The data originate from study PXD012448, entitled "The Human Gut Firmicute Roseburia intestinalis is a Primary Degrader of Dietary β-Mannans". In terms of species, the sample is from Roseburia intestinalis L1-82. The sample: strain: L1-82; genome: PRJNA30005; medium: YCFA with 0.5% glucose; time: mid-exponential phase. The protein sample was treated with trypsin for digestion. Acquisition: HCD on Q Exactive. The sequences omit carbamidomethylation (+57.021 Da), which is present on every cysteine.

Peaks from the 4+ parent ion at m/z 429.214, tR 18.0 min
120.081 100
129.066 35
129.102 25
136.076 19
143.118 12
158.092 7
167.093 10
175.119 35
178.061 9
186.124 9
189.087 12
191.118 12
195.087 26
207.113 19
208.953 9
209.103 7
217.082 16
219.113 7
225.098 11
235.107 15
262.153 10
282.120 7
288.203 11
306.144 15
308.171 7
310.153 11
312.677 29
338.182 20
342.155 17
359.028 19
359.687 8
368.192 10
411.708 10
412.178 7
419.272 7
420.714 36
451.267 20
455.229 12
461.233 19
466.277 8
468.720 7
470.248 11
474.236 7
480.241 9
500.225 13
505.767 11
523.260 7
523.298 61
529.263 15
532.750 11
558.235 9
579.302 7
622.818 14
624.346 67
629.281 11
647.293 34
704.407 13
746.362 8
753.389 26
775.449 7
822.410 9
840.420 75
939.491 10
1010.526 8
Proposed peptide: GAFGHSFAVSETGKYR 99%
Chemical formula: C77H112N22O23
Intensity explained: 74%
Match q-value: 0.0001
Precursor neutral mass: 1712.827 Da
Order not fixed by the main ion series: G1-A2
Peaks accounted for:
- immonium F, 120.081
- y7, 840.420
- y5, 624.346
- y4, 523.298
- y7²⁺, 420.714
- y1, 175.119
- b2, 129.066
- y5²⁺, 312.677
- y6, 753.389
- internal GH, 195.087
- y2, 338.182
- internal SF-CO, 207.113
- immonium Y, 136.076
- y12³⁺, 461.233
- internal FGH, 342.155
- internal SE, 217.082
- internal SFA, 306.144
- y14³⁺, 529.263
- internal SF, 235.107
- y11²⁺, 622.818
- internal AF-CO, 191.118
- internal SE-CO, 189.087
- internal HS, 225.098
- y9²⁺, 505.767
- y8²⁺, 470.248
- y8, 939.491
- y4²⁺, 262.153
- y6-H2O²⁺, 368.192
- internal GH-CO, 167.093
- y7-H2O²⁺, 411.708
- y7-H2O, 822.410
- internal GK, 186.124
- y13³⁺, 480.241
- y3, 466.277
- y9, 1010.526
- y10²⁺, 579.302
- internal AF, 219.113
- internal GHS, 282.120
- y1-NH3, 158.092